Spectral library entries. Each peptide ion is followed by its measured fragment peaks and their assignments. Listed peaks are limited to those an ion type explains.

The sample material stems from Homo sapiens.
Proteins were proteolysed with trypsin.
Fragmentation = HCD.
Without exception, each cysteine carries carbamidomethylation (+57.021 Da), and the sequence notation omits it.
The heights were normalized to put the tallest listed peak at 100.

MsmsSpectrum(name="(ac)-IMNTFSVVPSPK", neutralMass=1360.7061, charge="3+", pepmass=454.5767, peak_mz=[104.053, 120.081, 128.107, 129.102, 130.086, 147.113, 157.097, 159.112, 185.092, 187.108, 188.104, 197.129, 214.630, 216.098, 226.155, 244.166, 259.148, 269.132, 287.142, 313.189, 331.198, 401.184, 410.240, 428.250, 484.222, 502.232, 527.317, 713.420], intensity=[6, 100, 21, 20, 8, 14, 3, 6, 7, 7, 2, 6, 4, 6, 11, 57, 20, 12, 13, 3, 13, 15, 17, 30, 12, 11, 12, 7], ion=["immonium M", "immonium F", "a1", "y1-H2O", "y1-NH3", "y1", "y3-H2O++", "int(SV-CO)", "int(PS)", "int(SV)", "int(NT-CO)", "int(VP)", "y4++", "int(NT)", "y2-H2O", "y2", "a2", "b2-H2O", "b2", "y3-H2O", "y3", "b3", "y4-H2O", "y4", "b4-H2O", "b4", "y5", "y7"])
Certainty: 99%

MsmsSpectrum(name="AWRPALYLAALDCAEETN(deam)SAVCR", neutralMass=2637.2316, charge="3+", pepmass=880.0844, peak_mz=[102.055, 133.043, 136.076, 143.081, 157.133, 159.091, 169.097, 175.119, 185.128, 201.123, 229.118, 249.160, 277.156, 335.149, 414.226, 434.217, 486.275, 505.256, 521.796, 557.315, 592.288, 707.312, 808.358, 858.472, 937.404, 1042.600, 1066.448, 1113.625, 1137.491, 1226.720, 1297.497, 1412.542], intensity=[28, 24, 100, 17, 17, 44, 17, 46, 27, 29, 17, 17, 16, 56, 18, 25, 39, 31, 68, 43, 60, 85, 94, 42, 63, 35, 63, 58, 30, 22, 19, 34], ion=["immonium E", "immonium C(cam)", "immonium Y", "int(AA)", "int(AL-CO)", "immonium W", "int(PA)", "y1", "int(AL)", "int(LD-CO)", "int(LD)", "int(LY-CO)", "int(LY)", "y2", "b3", "y3", "b8++", "y4", "b9++", "b10++", "y5", "y6", "y7", "b7", "y8", "b9", "y9", "b10", "y10", "b11", "y11", "y12"])
Certainty: 99%

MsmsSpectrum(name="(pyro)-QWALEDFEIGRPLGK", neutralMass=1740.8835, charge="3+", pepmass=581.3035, peak_mz=[120.082, 129.103, 147.114, 157.134, 159.093, 185.130, 204.135, 215.140, 235.108, 243.136, 245.077, 249.125, 263.104, 270.125, 277.119, 280.108, 298.120, 341.163, 358.162, 369.158, 370.745, 374.135, 392.148, 414.274, 435.267, 508.802, 521.190, 566.317, 570.376, 621.833, 627.398, 630.836, 687.378, 722.900, 723.395, 740.483, 869.521, 1016.598, 1131.634, 1260.677], intensity=[34, 14, 9, 26, 7, 14, 17, 17, 14, 16, 13, 6, 10, 29, 16, 5, 41, 15, 12, 45, 11, 6, 14, 16, 11, 31, 5, 29, 6, 27, 100, 66, 56, 25, 25, 62, 35, 19, 25, 6], ion=["immonium F", "y1-H2O", "y1", "int(AL-CO)", "immonium W", "int(AL)", "y2", "int(LE-CO)", "int(DF-CO)", "int(LE)", "int(ED)", "int(FE-CO)", "int(DF)", "a2", "int(FE)", "b2-H2O", "b2", "a3", "int(LED)", "b3", "y7++", "int(EDF-H2O)", "int(EDF)", "y4", "y8++", "y9++", "int(EDFE)", "y10++", "y5", "y11-H2O++", "y6", "y11++", "y12++", "y13++", "y13++ M+1", "y7", "y8", "y9", "y10", "y11"])
Certainty: 99%

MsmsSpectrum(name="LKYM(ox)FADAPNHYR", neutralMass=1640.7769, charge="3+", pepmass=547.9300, peak_mz=[110.072, 120.081, 136.076, 158.093, 159.077, 175.120, 187.072, 212.104, 219.114, 267.116, 295.112, 321.160, 334.142, 335.160, 338.184, 343.674, 379.193, 475.242, 572.258, 589.287, 619.272, 669.313, 686.340, 757.377, 872.404], intensity=[22, 33, 52, 4, 5, 41, 8, 11, 15, 10, 7, 4, 13, 8, 40, 11, 9, 39, 12, 55, 16, 14, 100, 31, 11], ion=["immonium H", "immonium F", "immonium Y", "y1-NH3", "int(AD-CO)", "y1", "int(AD)", "int(PN)", "int(FA)", "int(M(ox)F-CO)", "int(M(ox)F)", "y2-NH3", "int(FAD)", "y5-NH3++", "y2", "y5++", "y6++", "y3", "y4-NH3", "y4", "y10++", "y5-NH3", "y5", "y6", "y7"])
Certainty: 90%

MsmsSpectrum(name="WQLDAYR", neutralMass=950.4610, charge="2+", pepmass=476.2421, peak_mz=[136.077, 159.093, 175.120, 298.120, 315.148, 409.222, 524.256, 637.335, 747.380, 748.369, 765.398], intensity=[24, 96, 24, 31, 9, 54, 31, 100, 6, 89, 54], ion=["immonium Y", "immonium W", "y1", "b2-NH3", "b2", "y3", "y4", "y5", "y6-H2O", "y6-NH3", "y6"])
Certainty: 99%